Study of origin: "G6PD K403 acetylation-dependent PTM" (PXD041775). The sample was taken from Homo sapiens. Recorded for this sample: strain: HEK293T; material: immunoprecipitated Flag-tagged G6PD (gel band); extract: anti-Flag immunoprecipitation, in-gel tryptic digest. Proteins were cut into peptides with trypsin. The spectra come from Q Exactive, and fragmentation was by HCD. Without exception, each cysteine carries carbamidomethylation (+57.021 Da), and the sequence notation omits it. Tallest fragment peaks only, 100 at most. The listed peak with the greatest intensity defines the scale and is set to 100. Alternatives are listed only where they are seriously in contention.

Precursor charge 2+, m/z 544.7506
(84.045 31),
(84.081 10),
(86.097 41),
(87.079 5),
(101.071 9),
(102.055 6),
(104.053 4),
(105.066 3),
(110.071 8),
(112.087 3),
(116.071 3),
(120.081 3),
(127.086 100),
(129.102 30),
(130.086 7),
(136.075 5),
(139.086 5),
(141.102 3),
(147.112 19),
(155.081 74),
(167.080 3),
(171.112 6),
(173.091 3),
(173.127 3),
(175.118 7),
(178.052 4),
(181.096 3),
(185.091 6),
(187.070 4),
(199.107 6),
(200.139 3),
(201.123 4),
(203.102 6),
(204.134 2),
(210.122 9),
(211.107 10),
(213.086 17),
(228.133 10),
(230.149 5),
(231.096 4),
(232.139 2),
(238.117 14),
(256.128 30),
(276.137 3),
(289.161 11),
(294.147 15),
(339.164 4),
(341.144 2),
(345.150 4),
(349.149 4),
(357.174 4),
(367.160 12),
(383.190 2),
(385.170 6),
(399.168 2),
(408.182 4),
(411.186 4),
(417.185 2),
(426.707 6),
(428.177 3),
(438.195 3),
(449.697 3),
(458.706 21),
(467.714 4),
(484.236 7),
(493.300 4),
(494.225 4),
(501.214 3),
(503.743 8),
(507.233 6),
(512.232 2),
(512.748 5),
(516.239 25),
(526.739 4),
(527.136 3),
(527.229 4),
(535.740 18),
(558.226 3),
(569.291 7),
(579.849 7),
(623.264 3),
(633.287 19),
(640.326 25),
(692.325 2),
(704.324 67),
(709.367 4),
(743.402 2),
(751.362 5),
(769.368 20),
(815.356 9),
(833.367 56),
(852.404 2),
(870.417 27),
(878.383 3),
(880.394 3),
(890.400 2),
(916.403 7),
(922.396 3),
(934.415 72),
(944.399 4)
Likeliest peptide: GPTEAD(-18.01)ELM(+15.99)K
Assignment confidence: tentative, 60%
Other contenders: GPTEADE(-18.01)LM(+15.99)K (speculative, 25%)
Source protein: Glucose-6-phosphate 1-dehydrogenase (G6PD, P11413); Species: Homo sapiens; Observed mass: 1087.487 Da
Peaks accounted for (top candidate):
| m/z | ion |
|---|---|
| 84.045 | imm. E-H2O |
| 84.081 | imm. K-NH3 |
| 86.097 | imm. L/I |
| 102.055 | imm. E |
| 104.053 | imm. M |
| 127.086 | a2 |
| 129.102 | y1-H2O |
| 130.086 | y1-NH3 |
| 147.112 | y1 |
| 155.081 | b2 |
| 171.112 | PT-CO internal |
| 181.096 | PT-H2O internal |
| 199.107 | PT internal |
| 203.102 | TE-CO internal |
| 213.086 | TE-H2O internal |
| 228.133 | a3 |
| 230.149 | y2-CH4SO |
| 231.096 | TE internal |
| 238.117 | b3-H2O |
| 256.128 | b3 |
| 276.137 | y2-H2O |
| 294.147 | y2 |
| 357.174 | a4 |
| 367.160 | b4-H2O |
| 385.170 | b4 |
| 408.182 | y7-H2O 2+ |
| 411.186 | AD(-18.01)EL internal |
| 417.185 | y7 2+ |
| 438.195 | b5-H2O |
| 458.706 | y8-H2O 2+ |
| 467.714 | y8 2+ |
| 484.236 | y9-CH4SO 2+ |
| 507.233 | y9-H2O 2+ |
| 512.748 | parent-CH4SO 2+ |
| 516.239 | y9 2+ |
| 535.740 | parent-H2O 2+ |
| 569.291 | y5-CH4SO |
| 633.287 | y5 |
| 640.326 | y6-CH4SO |
| 704.324 | y6 |
| 769.368 | y7-CH4SO |
| 815.356 | y7-H2O |
| 833.367 | y7 |
| 870.417 | y8-CH4SO |
| 878.383 | b9-CH4SO |
| 916.403 | y8-H2O |
| 934.415 | y8 |